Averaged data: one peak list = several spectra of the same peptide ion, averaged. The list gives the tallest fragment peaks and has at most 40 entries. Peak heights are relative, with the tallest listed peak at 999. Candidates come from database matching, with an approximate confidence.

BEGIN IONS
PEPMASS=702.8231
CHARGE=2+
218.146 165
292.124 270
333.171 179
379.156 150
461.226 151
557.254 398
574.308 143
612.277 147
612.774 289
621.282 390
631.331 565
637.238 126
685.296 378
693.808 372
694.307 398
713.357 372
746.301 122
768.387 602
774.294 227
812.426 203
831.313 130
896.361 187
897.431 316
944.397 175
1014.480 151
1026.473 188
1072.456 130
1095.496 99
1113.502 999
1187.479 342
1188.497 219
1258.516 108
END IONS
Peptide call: YQSEEHGLQDAK
Match probability: 99%
Alternative assignments: none close
Modified residues: none
Explained intensity: 85%
Cleavages seen: 11 of 11
Residues the ladder does not order: none
Peaks accounted for:
ion	m/z
y(2)	218.146
b(2)	292.124
y(3)	333.171
b(3)	379.156
y(4)	461.226
y(10)(2+)	557.254
y(5)	574.308
y(11)-H2O(2+)	612.277
y(11)-NH3(2+)	612.774
y(11)(2+)	621.282
y(6)	631.331
b(5)	637.238
parent-H2O(2+)	693.808
parent-NH3(2+)	694.307
a(6)	746.301
y(7)	768.387
b(6)	774.294
b(7)	831.313
y(8)	897.431
b(8)	944.397
y(9)	1026.473
b(9)	1072.456
y(10)-H2O	1095.496
y(10)	1113.502
b(10)	1187.479
b(10) isotope	1188.497
b(11)	1258.516

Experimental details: The sample was prepared from Zea mays. Precursor fragmentation: CID.